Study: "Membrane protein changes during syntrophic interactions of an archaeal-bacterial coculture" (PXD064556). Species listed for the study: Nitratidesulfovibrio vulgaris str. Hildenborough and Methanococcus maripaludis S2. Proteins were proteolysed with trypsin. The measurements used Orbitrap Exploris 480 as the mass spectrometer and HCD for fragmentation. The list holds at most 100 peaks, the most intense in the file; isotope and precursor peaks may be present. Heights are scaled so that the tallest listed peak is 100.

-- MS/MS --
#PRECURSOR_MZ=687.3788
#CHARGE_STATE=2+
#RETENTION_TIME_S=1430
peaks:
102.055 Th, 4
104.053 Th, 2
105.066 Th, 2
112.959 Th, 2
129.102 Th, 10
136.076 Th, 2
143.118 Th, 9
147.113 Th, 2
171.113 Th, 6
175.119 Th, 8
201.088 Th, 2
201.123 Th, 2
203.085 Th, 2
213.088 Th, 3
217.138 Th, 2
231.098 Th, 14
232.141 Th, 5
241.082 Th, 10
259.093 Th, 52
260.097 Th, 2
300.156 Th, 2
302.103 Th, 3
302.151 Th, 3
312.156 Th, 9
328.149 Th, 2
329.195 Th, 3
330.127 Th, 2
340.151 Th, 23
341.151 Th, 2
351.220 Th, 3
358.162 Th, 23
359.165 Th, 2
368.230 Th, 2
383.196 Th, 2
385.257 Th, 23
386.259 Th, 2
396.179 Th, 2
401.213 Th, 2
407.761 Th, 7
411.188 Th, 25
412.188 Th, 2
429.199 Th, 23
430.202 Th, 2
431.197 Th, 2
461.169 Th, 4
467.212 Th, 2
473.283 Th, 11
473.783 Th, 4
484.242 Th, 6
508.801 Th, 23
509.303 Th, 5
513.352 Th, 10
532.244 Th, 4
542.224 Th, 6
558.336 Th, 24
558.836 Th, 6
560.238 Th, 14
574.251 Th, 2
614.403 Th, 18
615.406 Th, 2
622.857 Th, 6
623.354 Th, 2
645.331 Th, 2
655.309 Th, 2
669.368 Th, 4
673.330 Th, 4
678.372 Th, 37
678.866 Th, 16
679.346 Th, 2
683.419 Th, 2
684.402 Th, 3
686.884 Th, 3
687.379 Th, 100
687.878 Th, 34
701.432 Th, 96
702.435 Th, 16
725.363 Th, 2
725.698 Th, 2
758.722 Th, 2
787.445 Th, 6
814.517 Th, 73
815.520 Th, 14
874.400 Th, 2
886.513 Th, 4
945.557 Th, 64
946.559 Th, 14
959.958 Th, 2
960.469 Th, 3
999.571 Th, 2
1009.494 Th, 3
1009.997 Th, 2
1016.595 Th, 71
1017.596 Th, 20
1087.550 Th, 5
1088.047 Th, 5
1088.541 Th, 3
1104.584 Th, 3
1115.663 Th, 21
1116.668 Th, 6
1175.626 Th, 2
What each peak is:
ion	m/z
y1	175.119
y3	385.257
y4	513.352
y5	614.403
y6	701.432
y6²⁺	351.220
y7	814.517
y7²⁺	407.761
y8	945.557
y8²⁺	473.283
y9	1016.595
y9²⁺	508.801
y10	1115.663
y10²⁺	558.336
y11²⁺	622.857
b2	259.093
b3	358.162
b4	429.199
b5	560.238
b6	673.330
y3-NH3	368.230
y6-H2O	683.419
y6-NH3	684.402
y9-NH3	999.571
b2-H2O	241.082
b3-H2O	340.151
b4-H2O	411.188
b5-H2O	542.224
b6-H2O	655.309
a1	102.055
a2	231.098
a5	532.244
a6	645.331
parent-H2O²⁺	678.372
parent²⁺	687.379
VA-CO internal	143.118
VA internal	171.113
IS internal	201.123
AM internal	203.085
EVA internal	300.156
EVAM internal	431.197
immonium M	104.053
b2 iso1	260.097
b3-H2O iso1	341.151
b3 iso1	359.165
y3 iso1	386.259
b4-H2O iso1	412.188
b4 iso1	430.202
y8²⁺ iso1	473.783
y9²⁺ iso1	509.303
y10²⁺ iso1	558.836
y5 iso1	615.406
y11²⁺ iso1	623.354
parent²⁺ iso1	687.878
y6 iso1	702.435
y7 iso1	815.520
y8 iso1	946.559
y9 iso1	1017.596
y10 iso1	1116.668
Assignment: EEVAMISTKPLR
P(correct): 99%
Could also be: n/a
Modifications: none; Elemental formula: C59H104N16O19S; Theoretical neutral mass: 1372.7384 Da; Mass error: +3.4 ppm; Intensity explained: 87%; Bond coverage: 10 of 11; Neutral mass: 1372.743 Da; Termini: one end was not made by the enzyme; Order taken from the database: P10-L11